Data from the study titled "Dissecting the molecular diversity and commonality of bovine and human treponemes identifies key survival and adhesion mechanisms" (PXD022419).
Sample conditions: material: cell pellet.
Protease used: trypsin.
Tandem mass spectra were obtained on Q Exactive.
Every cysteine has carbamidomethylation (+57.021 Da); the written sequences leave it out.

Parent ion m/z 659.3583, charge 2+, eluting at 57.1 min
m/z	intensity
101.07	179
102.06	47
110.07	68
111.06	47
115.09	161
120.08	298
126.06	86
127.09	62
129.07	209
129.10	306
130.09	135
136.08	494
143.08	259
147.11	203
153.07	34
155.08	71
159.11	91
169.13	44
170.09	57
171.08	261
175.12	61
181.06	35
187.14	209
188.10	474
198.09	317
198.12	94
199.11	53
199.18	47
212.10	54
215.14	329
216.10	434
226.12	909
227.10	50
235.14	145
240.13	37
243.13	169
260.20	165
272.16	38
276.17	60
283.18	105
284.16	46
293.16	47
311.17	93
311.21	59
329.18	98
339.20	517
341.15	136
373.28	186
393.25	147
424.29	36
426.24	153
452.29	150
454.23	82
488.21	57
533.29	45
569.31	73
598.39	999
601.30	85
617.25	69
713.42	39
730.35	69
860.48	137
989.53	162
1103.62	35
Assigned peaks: Q immonium = 101.07, E immonium = 102.06, F immonium = 120.08, y1-H2O = 129.10, y1-NH3 = 130.09, y1 = 147.11, a2 = 188.10, b2-H2O = 198.09, b2 = 216.10, y2 = 260.20, b3-H2O = 311.17, b3 = 329.18, internal PQI = 339.20, internal DPQ = 341.15, y3 = 373.28, internal PQIL = 452.29, internal DPQI = 454.23, y5 = 598.39, y6 = 713.42, y7 = 860.48, y8 = 989.53
Candidate sequences:
1) NTLEFDPQILK (prob. 99%)
Calculated mass: 1316.6976 Da
Precursor mass error: +3.4 ppm
Bonds covered: 8 of 10
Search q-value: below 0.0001
From protein: Glycosyl hydrolase family 13 catalytic domain-containing protein (HMPREF9195_02376, A0AA87NNQ5)
Position in protein: 641-651
Precursor neutral mass: 1316.702 Da
Order taken from the database: N1-T2, P7-Q8